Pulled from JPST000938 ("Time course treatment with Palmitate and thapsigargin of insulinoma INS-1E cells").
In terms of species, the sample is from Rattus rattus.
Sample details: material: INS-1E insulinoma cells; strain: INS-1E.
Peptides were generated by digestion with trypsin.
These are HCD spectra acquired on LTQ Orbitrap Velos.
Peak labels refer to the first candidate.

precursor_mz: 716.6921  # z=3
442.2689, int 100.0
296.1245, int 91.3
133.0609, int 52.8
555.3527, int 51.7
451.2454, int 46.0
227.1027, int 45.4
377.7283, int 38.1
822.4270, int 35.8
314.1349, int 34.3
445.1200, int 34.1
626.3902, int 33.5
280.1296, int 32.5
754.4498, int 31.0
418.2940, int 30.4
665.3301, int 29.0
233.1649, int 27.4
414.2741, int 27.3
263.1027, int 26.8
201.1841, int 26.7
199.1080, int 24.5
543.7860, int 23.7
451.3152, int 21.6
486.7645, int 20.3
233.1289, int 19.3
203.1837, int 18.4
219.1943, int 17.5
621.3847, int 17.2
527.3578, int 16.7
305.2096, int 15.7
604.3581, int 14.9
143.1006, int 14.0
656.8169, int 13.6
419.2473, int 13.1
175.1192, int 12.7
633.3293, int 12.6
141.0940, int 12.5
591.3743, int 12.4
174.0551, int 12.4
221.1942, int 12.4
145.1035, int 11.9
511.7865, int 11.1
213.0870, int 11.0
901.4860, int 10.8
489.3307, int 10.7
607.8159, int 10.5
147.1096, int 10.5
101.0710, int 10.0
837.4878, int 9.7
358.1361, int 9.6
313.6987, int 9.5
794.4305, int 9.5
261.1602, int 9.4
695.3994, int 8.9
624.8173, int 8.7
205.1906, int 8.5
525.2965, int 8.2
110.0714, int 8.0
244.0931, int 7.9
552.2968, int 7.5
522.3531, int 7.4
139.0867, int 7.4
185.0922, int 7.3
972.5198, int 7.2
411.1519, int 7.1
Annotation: 133.0609 [y1] | 280.1296 [y2] | 442.2689 [b1] | 555.3527 [b2] | 626.3902 [b3] | 313.6987 [b3(2+)] | 754.4498 [b4] | 377.7283 [b4(2+)] | 901.4860 [b5] | 451.2454 [b5(2+)] | 972.5198 [b6] | 486.7645 [b6(2+)] | 543.7860 [b7(2+)] | 607.8159 [b8(2+)] | 665.3301 [b9(2+)] | 263.1027 [y2-17] | 837.4878 [b5-64] | 656.8169 [b9-17(2+)] | 414.2741 [a1] | 527.3578 [a2] | 185.0922 [int. DP-28] | 199.1080 [int. PE-28] | 213.0870 [int. DP] | 227.1027 [int. PE] | 233.1649 [int. LF-28] | 244.0931 [int. QD] | 261.1602 [int. LF] | 296.1245 [int. PES-18] | 314.1349 [int. PES] | 358.1361 [int. NQD] | 101.0710 [immonium Q] | 110.0714 [immonium H] | 305.2096 [cleaved tag]
Suggested sequence: (itraq8)-HIAQM(ox)ANQDPESILFN
Match confidence: 99%
Not ruled out: none close
Error: -3.7 ppm | Bonds covered: 11 of 15 | Order not shown by the fragments: P10-L14